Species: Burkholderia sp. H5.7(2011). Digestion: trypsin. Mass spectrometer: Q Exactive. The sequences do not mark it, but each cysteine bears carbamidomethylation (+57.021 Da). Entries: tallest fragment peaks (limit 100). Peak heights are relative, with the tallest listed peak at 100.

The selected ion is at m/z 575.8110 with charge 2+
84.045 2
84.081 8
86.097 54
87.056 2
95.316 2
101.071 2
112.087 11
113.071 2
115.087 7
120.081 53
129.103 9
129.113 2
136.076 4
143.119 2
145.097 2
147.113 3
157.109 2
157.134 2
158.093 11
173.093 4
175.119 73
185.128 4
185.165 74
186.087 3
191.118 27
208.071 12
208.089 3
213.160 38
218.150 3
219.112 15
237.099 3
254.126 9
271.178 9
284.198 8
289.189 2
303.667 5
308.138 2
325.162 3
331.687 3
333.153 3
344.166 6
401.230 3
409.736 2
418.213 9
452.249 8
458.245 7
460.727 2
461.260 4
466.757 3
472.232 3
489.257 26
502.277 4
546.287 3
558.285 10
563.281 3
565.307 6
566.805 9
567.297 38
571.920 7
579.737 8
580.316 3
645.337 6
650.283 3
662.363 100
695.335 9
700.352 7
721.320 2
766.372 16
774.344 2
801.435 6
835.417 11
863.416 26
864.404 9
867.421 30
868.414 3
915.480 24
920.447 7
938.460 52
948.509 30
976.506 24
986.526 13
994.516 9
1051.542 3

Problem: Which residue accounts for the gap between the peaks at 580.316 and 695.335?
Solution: The gap amounts to 115.019; the matching residue is aspartate (D) at residue mass 115.027.

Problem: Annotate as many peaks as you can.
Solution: 147.113 [y1] | 218.150 [y2] | 289.189 [y3] | 452.249 [y4] | 580.316 [y5] | 695.335 [y6] | 766.372 [y7] | 867.421 [y8] | 938.460 [y9] | 1051.542 [y10] | 213.160 [b2] | 284.198 [b3] | 129.103 [y1-H2O] | 271.178 [y3-H2O] | 563.281 [y5-NH3] | 920.447 [y9-H2O] | 460.727 [y9-H2O(2+)] | 185.165 [a2] | 566.805 [p-H2O(2+)] | 567.297 [p-NH3(2+)] | 84.045 [immonium Q-NH3] | 84.081 [immonium K-NH3] | 86.097 [immonium L/I] | 101.071 [immonium Q] | 136.076 [immonium Y]

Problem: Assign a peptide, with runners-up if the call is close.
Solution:
* VLATADQYAAK: 99%
Looks chimeric with: FANRPGGYLR, 2+, precursor 575.81. Ions: 175.119 [y1] | 219.112 [b2] | 489.257 [b4] | 565.307 [y5] | 662.363 [y6] | 700.352 [b7] | 863.416 [b8] | 976.506 [b9]